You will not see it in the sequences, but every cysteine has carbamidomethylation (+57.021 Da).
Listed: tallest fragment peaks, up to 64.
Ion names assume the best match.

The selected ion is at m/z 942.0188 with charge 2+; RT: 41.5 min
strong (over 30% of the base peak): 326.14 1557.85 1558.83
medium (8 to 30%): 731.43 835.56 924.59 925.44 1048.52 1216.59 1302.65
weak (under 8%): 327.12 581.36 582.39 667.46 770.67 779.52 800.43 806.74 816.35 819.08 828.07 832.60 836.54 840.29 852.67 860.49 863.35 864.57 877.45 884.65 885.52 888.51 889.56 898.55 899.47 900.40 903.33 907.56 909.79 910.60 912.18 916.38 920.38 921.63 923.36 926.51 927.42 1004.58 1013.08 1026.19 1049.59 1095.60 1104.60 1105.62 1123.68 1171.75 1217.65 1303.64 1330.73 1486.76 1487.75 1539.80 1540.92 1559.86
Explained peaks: y3+ (326.14) | y6+ (581.36) | y6+ isotope (582.39) | b6+ (667.46) | y8+ (779.52) | b8+ (835.56) | b8+ isotope (836.54) | y11+ (1048.52) | y11+ isotope (1049.59) | b11+ (1104.60) | b11+ isotope (1105.62) | y13+ (1216.59) | y13+ isotope (1217.65) | b13+ (1302.65) | b13+ isotope (1303.64) | b15+ (1486.76) | b15+ isotope (1487.75) | b16-H2O+ (1539.80) | b16-H2O+ isotope (1540.92) | b16+ (1557.85) | b16+ isotope (1558.83)
Candidates, best first:
  FPLPVIPAPGDPTPSAPPL: 90%
PTMs: none
Elemental formula: C91H139N19O24
Theoretical neutral mass: 1882.0240 Da
Matched intensity: 64%
Protein: ESX-3 secretion system protein EccD3 (eccD3, P9WNQ3)
Taxon: Mycobacterium tuberculosis
Observed mass: 1882.023 Da
Termini: one end was not made by the enzyme
Stretches of unproven order: F1-I6, P7-A8, P9-D11, P12-T13, P14-S15, P17-L19

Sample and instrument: Organism of origin: Mycobacterium tuberculosis variant bovis BCG. Recorded for this sample: strain: BCG; material: membrane vesicles; extract: SDS-PAGE in-gel tryptic digest. Cleavage enzyme: trypsin. The mass spectrometer used for acquisition was LTQ Orbitrap Velos Pro. Fragments were measured at unit resolution, so match them within 0.5 m/z.